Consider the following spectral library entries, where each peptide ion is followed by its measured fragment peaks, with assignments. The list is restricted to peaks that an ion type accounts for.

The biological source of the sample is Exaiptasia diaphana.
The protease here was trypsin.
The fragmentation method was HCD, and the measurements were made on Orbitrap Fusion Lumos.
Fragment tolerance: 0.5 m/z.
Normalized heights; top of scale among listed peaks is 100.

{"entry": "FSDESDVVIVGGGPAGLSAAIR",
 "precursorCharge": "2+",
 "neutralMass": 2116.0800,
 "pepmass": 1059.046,
 "x": [175.16, 332.14, 479.27, 517.32, 663.32, 681.31, 687.44, 752.32, 762.34, 780.33, 781.34, 855.61, 856.53, 861.51, 879.44, 880.39, 912.55, 913.54, 969.59, 970.58, 1026.64, 1027.64, 1125.71, 1126.70, 1238.74, 1239.75, 1337.85, 1338.90],
 "int": [15, 11, 6, 9, 8, 12, 6, 6, 9, 13, 6, 12, 6, 8, 9, 6, 11, 7, 20, 11, 100, 52, 65, 40, 54, 34, 28, 22],
 "assignment": ["y1", "b3-H2O", "b4", "y5", "b6-H2O", "b6", "y7", "a7", "b7-H2O", "b7", "b7 isotope", "y9", "y9 isotope", "b8-H2O", "b8", "b8 isotope", "y10", "y10 isotope", "y11", "y11 isotope", "y12", "y12 isotope", "y13", "y13 isotope", "y14", "y14 isotope", "y15", "y15 isotope"]}
Match confidence: almost certain, 99%

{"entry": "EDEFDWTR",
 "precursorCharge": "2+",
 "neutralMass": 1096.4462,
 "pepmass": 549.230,
 "x": [120.15, 159.06, 175.15, 217.09, 227.06, 245.11, 258.16, 276.16, 462.29, 463.29, 577.34, 578.33, 724.42, 725.38, 853.44],
 "int": [100, 21, 73, 22, 30, 24, 29, 37, 52, 19, 61, 23, 41, 21, 22],
 "assignment": ["immonium F", "immonium W", "y1", "a2", "b2-H2O", "b2", "y2-H2O", "y2", "y3", "y3 isotope", "y4", "y4 isotope", "y5", "y5 isotope", "y6"]}
Match confidence: almost certain, 99%

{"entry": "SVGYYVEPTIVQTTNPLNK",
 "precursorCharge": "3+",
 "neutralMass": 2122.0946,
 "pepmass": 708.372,
 "x": [129.10, 136.10, 147.11, 159.06, 187.19, 244.15, 261.15, 471.35, 472.32, 552.35, 585.40, 663.44, 669.32, 686.49, 780.41, 787.46, 788.47, 867.48, 875.57, 897.55, 915.48, 916.45, 1014.59],
 "int": [78, 82, 33, 100, 57, 50, 24, 70, 27, 27, 31, 28, 26, 41, 27, 68, 40, 30, 48, 23, 65, 37, 31],
 "assignment": ["y1-H2O", "immonium Y", "y1", "a2", "b2", "b3", "y2", "y4", "y4 isotope", "b5-H2O", "y5", "y12^2", "b6", "y6", "b7-H2O", "y7", "y7 isotope", "a8", "b16^2", "y8-H2O", "y8", "y8 isotope", "y9"]}
Match confidence: almost certain, 99%

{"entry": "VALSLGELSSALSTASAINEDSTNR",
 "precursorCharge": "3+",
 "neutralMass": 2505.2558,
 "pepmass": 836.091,
 "x": [171.03, 175.15, 353.18, 371.22, 475.05, 477.33, 484.32, 571.42, 592.36, 652.34, 721.33, 948.48, 949.44, 1019.57, 1020.51, 1028.58, 1106.58, 1107.54, 1177.57, 1365.64],
 "int": [40, 24, 25, 23, 20, 37, 23, 21, 39, 25, 29, 94, 38, 48, 30, 20, 100, 34, 32, 30],
 "assignment": ["b2", "y1", "b4-H2O", "b4", "y8^2", "y4", "b5", "b12^2", "y5", "b7-H2O", "y6", "y8", "y8 isotope", "y9", "y9 isotope", "b11", "y10", "y10 isotope", "y11", "y13"]}
Match confidence: almost certain, 99%

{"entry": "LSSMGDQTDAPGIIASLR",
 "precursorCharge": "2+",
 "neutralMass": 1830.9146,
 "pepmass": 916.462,
 "x": [173.18, 175.12, 183.17, 201.08, 270.17, 288.19, 375.28, 391.15, 401.32, 446.32, 559.39, 560.39, 591.37, 701.35, 729.44, 826.58, 827.56, 897.62, 898.65, 1012.62, 1013.61, 1113.69, 1114.70, 1224.70, 1241.72, 1242.78, 1356.78, 1413.83, 1414.82],
 "int": [10, 17, 12, 10, 26, 15, 10, 10, 9, 21, 25, 10, 12, 9, 12, 100, 33, 63, 26, 45, 18, 45, 20, 15, 23, 11, 10, 17, 12],
 "assignment": ["a2", "y1", "b2-H2O", "b2", "b3-H2O", "b3 or y2", "y3", "a4", "b4-H2O", "y4", "y5", "y5 isotope", "b6", "b7-H2O", "y7", "y8", "y8 isotope", "y9", "y9 isotope", "y10", "y10 isotope", "y11", "y11 isotope", "y12-NH3", "y12", "y12 isotope", "y13", "y14", "y14 isotope"]}
Match confidence: almost certain, 99%

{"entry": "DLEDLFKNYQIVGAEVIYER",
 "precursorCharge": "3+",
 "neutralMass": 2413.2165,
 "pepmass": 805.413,
 "x": [120.17, 136.09, 175.11, 201.16, 229.15, 358.19, 467.27, 473.18, 580.33, 581.28, 586.32, 634.01, 679.42, 680.46, 690.62, 808.41, 809.40, 841.72, 879.53, 880.47, 936.50, 937.52, 975.47, 976.56, 1035.60, 1036.61, 1138.59, 1139.59, 1148.70, 1149.65, 1266.69],
 "int": [21, 19, 12, 34, 20, 9, 18, 14, 23, 8, 11, 15, 22, 12, 14, 19, 10, 7, 22, 9, 100, 65, 13, 10, 43, 31, 9, 8, 16, 14, 12],
 "assignment": ["immonium F", "immonium Y", "y1", "a2", "b2", "b3", "y3", "b4", "y4", "y4 isotope", "b5", "b10^2", "y5", "y5 isotope", "b11^2", "y6", "y6 isotope", "y14^2", "y7", "y7 isotope", "y8", "y8 isotope", "b8", "b8 isotope", "y9", "y9 isotope", "b9", "b9 isotope", "y10", "y10 isotope", "b10"]}
Match confidence: almost certain, 99%